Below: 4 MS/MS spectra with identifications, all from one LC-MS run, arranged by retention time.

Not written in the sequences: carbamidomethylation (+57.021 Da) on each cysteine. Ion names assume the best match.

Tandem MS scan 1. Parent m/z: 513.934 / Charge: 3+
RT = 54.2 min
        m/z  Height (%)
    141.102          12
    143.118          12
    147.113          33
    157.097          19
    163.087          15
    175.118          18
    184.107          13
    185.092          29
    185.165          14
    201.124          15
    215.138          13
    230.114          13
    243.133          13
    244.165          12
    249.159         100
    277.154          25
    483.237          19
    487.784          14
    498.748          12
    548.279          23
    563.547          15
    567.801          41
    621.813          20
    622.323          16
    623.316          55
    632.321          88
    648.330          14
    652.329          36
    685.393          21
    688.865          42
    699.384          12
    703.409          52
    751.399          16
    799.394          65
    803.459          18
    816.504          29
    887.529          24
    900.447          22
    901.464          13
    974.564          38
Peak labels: 147.113 (y_1 +K), 703.409 (y_6), 887.529 (y_8 +AL), 974.564 (y_9 +S), 487.784 (y_9²⁺), 567.801 (y_10²⁺ +C), 632.321 (y_11²⁺ +E), 688.865 (y_12²⁺ +L), 277.154 (b_2 +YL), 685.393 (y_6-H2O), 623.316 (y_11-H2O²⁺), 249.159 (a_2), 215.138 (internal LT), 243.133 (internal LE)
Peptide: YLECSALTQ[Deamidated]RGLK, 99%

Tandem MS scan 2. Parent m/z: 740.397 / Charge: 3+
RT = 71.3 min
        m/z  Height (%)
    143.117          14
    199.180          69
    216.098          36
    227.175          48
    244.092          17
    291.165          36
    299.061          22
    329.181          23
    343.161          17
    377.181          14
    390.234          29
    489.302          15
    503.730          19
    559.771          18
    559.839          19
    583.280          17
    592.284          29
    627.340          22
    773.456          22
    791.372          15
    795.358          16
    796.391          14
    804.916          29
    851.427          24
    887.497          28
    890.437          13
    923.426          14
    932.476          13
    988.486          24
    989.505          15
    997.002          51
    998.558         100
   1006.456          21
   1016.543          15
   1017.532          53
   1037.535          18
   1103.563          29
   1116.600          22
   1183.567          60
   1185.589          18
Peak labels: 291.165 (y_3 +SGK), 390.234 (y_4 +V), 489.302 (y_5 +V), 773.456 (y_8 +GNL), 887.497 (y_9 +N), 1016.543 (y_10 +E), 1103.563 (y_11 +S), 932.476 (y_18²⁺), 997.002 (y_19²⁺ +E), 227.175 (b_2 +LL), 1017.532 (b_9), 1116.600 (b_10 +V), 988.486 (y_19-NH3²⁺), 199.180 (a_2), 216.098 (internal EN-CO), 244.092 (internal EN)
Peptide: LLEASRAFEVSENGNLVVSGK, 99%

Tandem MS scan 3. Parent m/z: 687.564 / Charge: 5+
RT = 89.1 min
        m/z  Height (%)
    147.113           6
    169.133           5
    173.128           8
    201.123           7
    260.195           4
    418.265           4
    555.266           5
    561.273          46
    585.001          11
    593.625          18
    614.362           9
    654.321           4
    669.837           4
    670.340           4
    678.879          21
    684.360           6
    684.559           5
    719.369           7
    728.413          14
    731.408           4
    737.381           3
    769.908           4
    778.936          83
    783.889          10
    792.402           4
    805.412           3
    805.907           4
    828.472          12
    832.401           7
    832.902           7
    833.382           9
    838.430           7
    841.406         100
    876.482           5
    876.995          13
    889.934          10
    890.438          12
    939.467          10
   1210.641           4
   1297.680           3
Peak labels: 147.113 (y_1 +K), 260.195 (y_2 +L), 418.265 (y_4 +AS), 614.362 (y_10²⁺), 678.879 (y_11²⁺ +E), 728.413 (y_12²⁺ +V), 778.936 (y_13²⁺ +T), 828.472 (y_14²⁺ +V), 876.995 (y_15²⁺ +P), 585.001 (y_15³⁺), 669.837 (b_11²⁺), 719.369 (b_12²⁺ +V), 783.889 (b_13²⁺ +E), 841.406 (b_14²⁺ +D), 561.273 (b_14³⁺), 889.934 (b_15²⁺ +P), 593.625 (b_15³⁺), 939.467 (b_16²⁺ +V), 201.123 (y_4-NH3²⁺), 832.401 (b_14-H2O²⁺), 670.340 (b_11²⁺+i), 832.902 (b_14-H2O²⁺+i), 890.438 (b_15²⁺+i)
Peptide: ARVECQSHRLTVEDPVTVEYITRYIASLK, 90%

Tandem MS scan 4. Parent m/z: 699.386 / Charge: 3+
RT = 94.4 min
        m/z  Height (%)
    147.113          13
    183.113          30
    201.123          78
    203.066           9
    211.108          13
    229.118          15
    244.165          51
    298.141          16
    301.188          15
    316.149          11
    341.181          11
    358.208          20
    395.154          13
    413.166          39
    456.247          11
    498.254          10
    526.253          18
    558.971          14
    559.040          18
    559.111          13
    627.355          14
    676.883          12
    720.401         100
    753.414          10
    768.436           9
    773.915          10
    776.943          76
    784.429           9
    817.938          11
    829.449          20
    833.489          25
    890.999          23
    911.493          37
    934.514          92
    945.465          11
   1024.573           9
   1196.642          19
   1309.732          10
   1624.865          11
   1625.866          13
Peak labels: 147.113 (y_1 +K), 244.165 (y_2 +P), 358.208 (y_3 +N), 784.429 (y_7), 627.355 (y_11²⁺), 676.883 (y_12²⁺ +V), 720.401 (y_13²⁺ +S), 776.943 (y_14²⁺ +I), 833.489 (y_15²⁺ +L), 890.999 (y_16²⁺ +D), 934.514 (y_17²⁺ +S), 229.118 (b_2 +Q[Deamidated]V), 316.149 (b_3 +S), 341.181 (y_3-NH3), 768.436 (y_14-NH3²⁺), 211.108 (b_2-H2O), 298.141 (b_3-H2O), 413.166 (b_4-H2O), 526.253 (b_5-H2O), 201.123 (a_2), 203.066 (internal SD)
Peptide: Q[Deamidated]VSDLISVLREANQAINPK, 98%

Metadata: The sample is from Homo sapiens. Conditions of this sample: strain: NB4; material: cells; medium: RPMI-1640; method: label-free nanoLC-MS/MS, Q Exactive, Top10 HCD. Cleavage enzyme: trypsin. Fragmentation | HCD.